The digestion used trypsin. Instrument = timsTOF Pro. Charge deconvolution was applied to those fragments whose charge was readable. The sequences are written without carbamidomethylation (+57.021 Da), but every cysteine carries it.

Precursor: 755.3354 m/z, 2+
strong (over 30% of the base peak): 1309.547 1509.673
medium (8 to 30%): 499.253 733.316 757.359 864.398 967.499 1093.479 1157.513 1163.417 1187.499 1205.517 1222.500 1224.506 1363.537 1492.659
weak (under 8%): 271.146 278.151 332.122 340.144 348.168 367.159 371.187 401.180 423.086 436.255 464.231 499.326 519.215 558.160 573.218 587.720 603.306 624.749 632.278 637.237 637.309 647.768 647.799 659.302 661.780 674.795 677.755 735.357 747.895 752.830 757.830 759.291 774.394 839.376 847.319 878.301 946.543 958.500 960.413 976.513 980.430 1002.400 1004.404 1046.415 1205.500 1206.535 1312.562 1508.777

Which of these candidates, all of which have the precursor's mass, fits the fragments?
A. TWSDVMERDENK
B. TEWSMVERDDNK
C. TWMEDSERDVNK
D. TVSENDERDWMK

Best fit: D
Count of matched b and y ions: 1 for A, 2 for B, 1 for C and 8 for D.

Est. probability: 99%
What each peak is: y2 (278.151), y3 (464.231), y5 (735.357), y6 (864.398), b9 (1046.415), y8 (1093.479), y9-NH3 (1205.500), y9 (1222.500), y10 (1309.547), b11 (1363.537)